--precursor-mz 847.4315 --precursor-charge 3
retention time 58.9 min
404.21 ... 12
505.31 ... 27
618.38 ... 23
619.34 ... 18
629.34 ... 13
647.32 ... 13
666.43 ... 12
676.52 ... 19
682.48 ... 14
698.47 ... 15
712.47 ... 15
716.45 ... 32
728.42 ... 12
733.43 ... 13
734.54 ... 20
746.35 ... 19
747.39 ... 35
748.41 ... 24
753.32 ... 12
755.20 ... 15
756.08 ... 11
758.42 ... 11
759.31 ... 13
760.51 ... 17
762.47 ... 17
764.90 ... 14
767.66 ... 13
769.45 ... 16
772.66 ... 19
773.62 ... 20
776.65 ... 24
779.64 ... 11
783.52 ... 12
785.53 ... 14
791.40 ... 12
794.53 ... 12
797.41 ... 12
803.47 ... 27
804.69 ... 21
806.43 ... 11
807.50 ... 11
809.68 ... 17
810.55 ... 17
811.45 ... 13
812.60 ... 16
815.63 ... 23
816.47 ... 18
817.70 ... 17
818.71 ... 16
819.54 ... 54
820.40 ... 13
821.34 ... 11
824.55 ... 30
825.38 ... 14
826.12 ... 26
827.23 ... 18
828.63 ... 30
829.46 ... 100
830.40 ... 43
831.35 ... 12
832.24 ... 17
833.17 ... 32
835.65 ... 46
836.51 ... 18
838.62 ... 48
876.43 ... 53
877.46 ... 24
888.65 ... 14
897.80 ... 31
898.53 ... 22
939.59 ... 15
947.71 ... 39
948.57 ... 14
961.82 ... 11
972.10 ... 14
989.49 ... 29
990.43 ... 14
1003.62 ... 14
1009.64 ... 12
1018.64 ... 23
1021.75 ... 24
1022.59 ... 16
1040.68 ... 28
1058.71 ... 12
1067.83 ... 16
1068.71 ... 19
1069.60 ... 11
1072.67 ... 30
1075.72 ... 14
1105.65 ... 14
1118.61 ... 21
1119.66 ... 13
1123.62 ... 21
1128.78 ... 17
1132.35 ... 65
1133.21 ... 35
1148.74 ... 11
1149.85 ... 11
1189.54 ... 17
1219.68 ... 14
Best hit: EAMEWVIHKLNAEIEELTASAR [very high]
Mods: none
Formula: C111H178N30O36S
Monoisotopic mass: 2539.2741 Da
Precursor error: -0.6 ppm
Intensity explained: 24%
Cleavages seen: 11 of 21
Neutral mass: 2539.273 Da
Peak assignments:
ion	m/z
y4+	404.21
y5+	505.31
y6+	618.38
b5+	647.32
b11++	676.52
b6+	746.35
y7+	747.39
b13++	776.65
b14++	833.17
y8+	876.43
y8+ isotope	877.46
b15++ or y16++	897.80
y17++	947.71
y9+	989.49
y9+ isotope	990.43
b17++	1018.64
y18++	1040.68
y10+	1118.61
y10+ isotope	1119.66
y11+	1189.54

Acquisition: The sample: run type: standard; material: synthetic tryptic peptide pool. Fragmentation was carried out by CID, with Orbitrap Fusion ETD as the instrument. MS2 resolution: low (0.5 m/z tolerance). Origin: chemical peptide synthesis.